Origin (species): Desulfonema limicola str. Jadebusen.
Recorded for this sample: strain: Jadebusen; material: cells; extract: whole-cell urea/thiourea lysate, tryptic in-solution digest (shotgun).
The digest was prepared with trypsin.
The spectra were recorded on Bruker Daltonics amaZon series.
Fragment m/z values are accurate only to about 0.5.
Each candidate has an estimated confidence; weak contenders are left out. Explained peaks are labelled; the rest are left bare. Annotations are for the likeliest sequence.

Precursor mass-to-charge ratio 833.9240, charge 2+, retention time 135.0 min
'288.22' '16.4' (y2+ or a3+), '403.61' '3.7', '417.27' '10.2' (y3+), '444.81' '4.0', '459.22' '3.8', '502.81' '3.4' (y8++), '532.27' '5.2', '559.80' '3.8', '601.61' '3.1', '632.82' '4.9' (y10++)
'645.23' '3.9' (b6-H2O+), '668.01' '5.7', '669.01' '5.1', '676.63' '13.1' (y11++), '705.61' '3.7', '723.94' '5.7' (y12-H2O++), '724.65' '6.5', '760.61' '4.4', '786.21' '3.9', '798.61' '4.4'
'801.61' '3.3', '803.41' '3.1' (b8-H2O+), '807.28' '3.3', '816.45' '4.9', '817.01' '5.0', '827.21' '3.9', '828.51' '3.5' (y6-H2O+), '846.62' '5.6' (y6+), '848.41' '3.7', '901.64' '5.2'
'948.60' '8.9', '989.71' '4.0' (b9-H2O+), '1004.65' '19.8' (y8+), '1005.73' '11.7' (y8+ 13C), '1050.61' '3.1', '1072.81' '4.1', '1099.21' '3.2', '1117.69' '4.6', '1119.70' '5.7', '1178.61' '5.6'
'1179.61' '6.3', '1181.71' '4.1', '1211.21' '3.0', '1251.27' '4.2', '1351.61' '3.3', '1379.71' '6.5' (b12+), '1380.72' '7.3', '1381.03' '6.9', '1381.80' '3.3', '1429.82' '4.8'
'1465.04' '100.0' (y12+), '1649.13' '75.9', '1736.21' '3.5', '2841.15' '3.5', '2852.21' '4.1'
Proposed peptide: SDLSFIGTWKDEIR
Certainty: 0.99
PTMs: none
Elemental formula: C75H115N19O24
Precursor error: -1.7 ppm
Intensity explained: 46%
Bond coverage: 7 of 13
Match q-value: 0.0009